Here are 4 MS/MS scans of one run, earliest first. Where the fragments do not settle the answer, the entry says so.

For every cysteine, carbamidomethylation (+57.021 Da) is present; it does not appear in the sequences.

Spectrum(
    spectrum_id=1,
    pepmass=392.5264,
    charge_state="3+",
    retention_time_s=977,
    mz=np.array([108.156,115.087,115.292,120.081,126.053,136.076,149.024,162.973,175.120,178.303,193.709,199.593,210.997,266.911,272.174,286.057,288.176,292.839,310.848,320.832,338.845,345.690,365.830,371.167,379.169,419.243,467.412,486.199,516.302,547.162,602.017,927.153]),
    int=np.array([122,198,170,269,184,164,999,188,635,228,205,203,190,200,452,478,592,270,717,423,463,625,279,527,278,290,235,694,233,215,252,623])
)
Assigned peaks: 175.120 y1, 272.174 y2, 419.243 y3, 288.176 y4 2+, 345.690 y5 2+, 371.167 b3, 486.199 b4, 379.169 b6 2+, 120.081 imm. F
Best hit: (fo)-RADDDRFPR - probable, 85%
Calculated mass: 1174.5479 Da
Precursor mass error: +8.0 ppm
Intensity explained: 38%

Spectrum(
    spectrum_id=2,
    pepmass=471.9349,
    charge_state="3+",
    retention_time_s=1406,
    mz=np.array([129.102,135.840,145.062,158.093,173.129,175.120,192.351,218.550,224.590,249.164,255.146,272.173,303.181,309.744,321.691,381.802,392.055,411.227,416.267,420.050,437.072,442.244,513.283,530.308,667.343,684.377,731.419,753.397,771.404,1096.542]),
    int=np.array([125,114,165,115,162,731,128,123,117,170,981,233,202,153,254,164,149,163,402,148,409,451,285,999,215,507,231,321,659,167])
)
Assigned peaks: 175.120 y1, 303.181 y2, 416.267 y3, 530.308 y4, 442.244 b3, 684.377 b5, 771.404 b6, 158.093 y1-NH3, 513.283 y4-NH3, 667.343 b5-NH3, 753.397 b6-H2O, 129.102 a1
Best hit: K(fo)ERLESLNIQR - likely, 80% or (fo)-KERLESLNIQR - unlikely, 10%

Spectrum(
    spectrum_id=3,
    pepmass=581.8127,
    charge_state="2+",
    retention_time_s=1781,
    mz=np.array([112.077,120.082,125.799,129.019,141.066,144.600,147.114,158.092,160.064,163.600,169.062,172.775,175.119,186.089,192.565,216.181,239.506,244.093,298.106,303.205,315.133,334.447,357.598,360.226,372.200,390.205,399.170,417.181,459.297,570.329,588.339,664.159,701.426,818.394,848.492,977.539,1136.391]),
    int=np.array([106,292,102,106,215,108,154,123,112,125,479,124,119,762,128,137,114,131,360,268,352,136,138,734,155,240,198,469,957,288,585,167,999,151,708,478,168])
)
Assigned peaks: 147.114 y1, 303.205 y2, 360.226 y3, 459.297 y4, 588.339 y5, 701.426 y6, 848.492 y7, 977.539 y8, 186.089 b2, 315.133 b3, 570.329 y5-H2O, 169.062 b2-NH3, 298.106 b3-NH3, 158.092 a2, 244.093 int. NE, 390.205 int. EFL, 120.082 imm. F
Best hit: ANEFLEVGK(fo)K - likely, 75% or ANEFLEVGKK(fo) - unlikely, 15%

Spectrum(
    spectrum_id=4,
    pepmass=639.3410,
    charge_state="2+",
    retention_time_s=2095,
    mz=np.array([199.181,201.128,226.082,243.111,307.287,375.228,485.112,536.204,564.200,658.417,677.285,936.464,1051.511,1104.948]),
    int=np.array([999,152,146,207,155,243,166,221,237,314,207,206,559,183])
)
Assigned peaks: 375.228 y3, 658.417 y6, 936.464 y8, 1051.511 y9, 677.285 b6, 199.181 a2
Best hit: LLDM(diox)DGIIVEK - probable, 85%
Calculated mass: 1276.6585 Da
Precursor mass error: +7.0 ppm
Intensity explained: 63%

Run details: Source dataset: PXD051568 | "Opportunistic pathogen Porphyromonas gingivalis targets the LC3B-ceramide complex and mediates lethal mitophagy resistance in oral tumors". Species in the dataset: Porphyromonas gingivalis and Homo sapiens. The study asks how Porphyromonas gingivalis infection makes oral cancer cells and tumors resistant to ceramide-dependent lethal mitophagy. It proposes that the bacterial major fimbriae protein FimA binds LC3B. Proteomics identified proteins in excised gel bands from cell lysates or immunoprecipitates. Experimental condition: extract: in-gel tryptic digest. Digested with trypsin. Fragment spectra were generated by HCD and measured on Orbitrap Fusion Lumos.